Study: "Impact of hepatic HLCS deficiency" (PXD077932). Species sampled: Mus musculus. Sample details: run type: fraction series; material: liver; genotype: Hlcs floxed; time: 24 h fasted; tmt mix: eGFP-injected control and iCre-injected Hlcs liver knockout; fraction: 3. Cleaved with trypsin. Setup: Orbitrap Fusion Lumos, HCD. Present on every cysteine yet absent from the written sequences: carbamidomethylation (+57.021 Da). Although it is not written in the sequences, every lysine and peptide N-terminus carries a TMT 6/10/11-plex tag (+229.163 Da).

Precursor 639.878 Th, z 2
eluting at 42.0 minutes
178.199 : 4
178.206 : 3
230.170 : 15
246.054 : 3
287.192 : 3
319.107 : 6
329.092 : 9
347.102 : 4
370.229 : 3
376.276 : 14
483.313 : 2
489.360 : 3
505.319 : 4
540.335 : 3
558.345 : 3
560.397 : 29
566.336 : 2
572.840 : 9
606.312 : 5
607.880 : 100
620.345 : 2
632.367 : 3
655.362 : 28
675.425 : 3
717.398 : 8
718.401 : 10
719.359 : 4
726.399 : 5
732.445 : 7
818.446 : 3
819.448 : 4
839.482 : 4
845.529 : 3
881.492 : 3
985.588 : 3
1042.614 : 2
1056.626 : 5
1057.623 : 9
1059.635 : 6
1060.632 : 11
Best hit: GM(ox)LGN(deam)AIK
Est. probability: 0.99
PTMs: oxidation on M2 and deamidation on N5
Chemical formula: C50[13C]8H101N11[15N]2O16S
Matched intensity: 65%
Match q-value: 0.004
Precursor neutral mass: 1277.741 Da
Annotated peaks: tag ion 230.170, b1 287.192, b2-CH4SO 370.229, y1 376.276, b3-CH4SO 483.313, y2 489.360, b4-CH4SO 540.335, y3 560.397, precursor-CH4SO++ 607.880, b5-CH4SO 655.362, y4 675.425, b5 719.359, b6-CH4SO 726.399, y5 732.445, b7-CH4SO 839.482, y6 845.529